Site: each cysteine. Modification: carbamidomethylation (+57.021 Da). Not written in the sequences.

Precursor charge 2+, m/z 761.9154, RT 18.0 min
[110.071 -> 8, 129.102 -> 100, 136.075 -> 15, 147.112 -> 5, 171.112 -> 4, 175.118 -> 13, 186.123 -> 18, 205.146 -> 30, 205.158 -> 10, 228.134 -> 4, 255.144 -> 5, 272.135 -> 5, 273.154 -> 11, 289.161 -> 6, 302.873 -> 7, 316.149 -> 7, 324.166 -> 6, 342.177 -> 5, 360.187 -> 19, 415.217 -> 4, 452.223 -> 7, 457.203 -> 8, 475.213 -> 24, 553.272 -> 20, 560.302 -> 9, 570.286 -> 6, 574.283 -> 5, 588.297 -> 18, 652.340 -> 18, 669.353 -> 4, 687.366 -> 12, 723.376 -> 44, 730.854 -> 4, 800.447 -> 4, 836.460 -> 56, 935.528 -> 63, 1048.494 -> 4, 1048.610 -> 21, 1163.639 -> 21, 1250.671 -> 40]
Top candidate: SGKSDIVIAVTYNR
ID confidence: 99%
Elemental formula: C66H111N19O22
Error: +0.7 ppm
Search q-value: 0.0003
Observed mass: 1521.816 Da
Marked peaks:
[110.071 -> 8 [none], 129.102 -> 100 [none], 136.075 -> 15 [Imm-Y], 147.112 -> 5 [none], 171.112 -> 4 [int(AV)], 175.118 -> 13 [y1], 186.123 -> 18 [int(GK)], 205.146 -> 30 [none], 205.158 -> 10 [none], 228.134 -> 4 [none], 255.144 -> 5 [b3-H2O], 272.135 -> 5 [y2-NH3], 273.154 -> 11 [b3], 289.161 -> 6 [y2], 302.873 -> 7 [none], 316.149 -> 7 [int(SDI)], 324.166 -> 6 [none], 342.177 -> 5 [b4-H2O], 360.187 -> 19 [b4], 415.217 -> 4 [int(SDIV)], 452.223 -> 7 [y3], 457.203 -> 8 [b5-H2O], 475.213 -> 24 [b5], 553.272 -> 20 [y4], 560.302 -> 9 [a6], 570.286 -> 6 [b6-H2O], 574.283 -> 5 [none], 588.297 -> 18 [b6], 652.340 -> 18 [y5], 669.353 -> 4 [b7-H2O], 687.366 -> 12 [b7], 723.376 -> 44 [y6], 730.854 -> 4 [none], 800.447 -> 4 [b8], 836.460 -> 56 [y7], 935.528 -> 63 [y8], 1048.494 -> 4 [none], 1048.610 -> 21 [y9], 1163.639 -> 21 [y10], 1250.671 -> 40 [y11]]

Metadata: The sample was prepared from Mus musculus. Recorded for this sample: treatment: anti-MCCA antibody pull-down. Protease used: trypsin. Spectra were acquired by HCD fragmentation; the instrument was Q Exactive.